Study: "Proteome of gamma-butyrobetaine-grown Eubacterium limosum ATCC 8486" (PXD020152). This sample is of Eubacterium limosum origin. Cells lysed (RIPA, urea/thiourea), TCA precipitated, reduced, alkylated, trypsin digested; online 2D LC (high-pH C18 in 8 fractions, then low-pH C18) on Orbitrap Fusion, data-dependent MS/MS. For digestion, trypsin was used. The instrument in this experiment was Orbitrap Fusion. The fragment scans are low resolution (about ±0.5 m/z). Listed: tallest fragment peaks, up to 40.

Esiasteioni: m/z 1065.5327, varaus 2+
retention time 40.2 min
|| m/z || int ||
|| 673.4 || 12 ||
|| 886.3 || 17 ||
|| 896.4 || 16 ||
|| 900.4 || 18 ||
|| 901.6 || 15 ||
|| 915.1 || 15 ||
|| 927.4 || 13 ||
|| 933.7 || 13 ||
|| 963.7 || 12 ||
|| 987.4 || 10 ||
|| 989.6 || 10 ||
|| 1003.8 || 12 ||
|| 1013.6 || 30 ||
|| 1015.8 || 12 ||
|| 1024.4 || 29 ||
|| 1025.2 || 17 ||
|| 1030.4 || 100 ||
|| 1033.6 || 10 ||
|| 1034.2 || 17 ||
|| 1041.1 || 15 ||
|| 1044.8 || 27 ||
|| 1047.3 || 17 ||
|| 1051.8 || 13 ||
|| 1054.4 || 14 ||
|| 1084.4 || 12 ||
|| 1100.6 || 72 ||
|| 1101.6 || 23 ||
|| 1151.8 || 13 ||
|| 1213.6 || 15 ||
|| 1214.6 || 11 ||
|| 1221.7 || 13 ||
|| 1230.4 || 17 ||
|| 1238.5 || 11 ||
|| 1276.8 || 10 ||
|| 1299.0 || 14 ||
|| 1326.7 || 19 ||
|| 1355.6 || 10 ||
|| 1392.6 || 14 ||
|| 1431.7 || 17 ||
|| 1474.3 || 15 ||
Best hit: NIDM[+15.9949]DAQLIAENIAGQLER
Posterior probability: 0.90
Explained intensity: 38%; Cleavages seen: 5 of 18; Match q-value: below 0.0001; Source protein: Small ribosomal subunit protein uS3 (rpsC, A0A0U3E0D1); Species: Eubacterium limosum; Measured neutral mass: 2129.051 Da; Order not fixed by the main ion series: N1-Q7, A10-E11, N12-I13, A14-R19
Labelled peaks: 673.4: y6, 900.4: y8, 1100.6: y10, 1213.6: y11, 1326.7: y12, 1030.4: b9, 1084.4: b10-NH3, 1101.6: y10 iso1, 1214.6: y11 iso1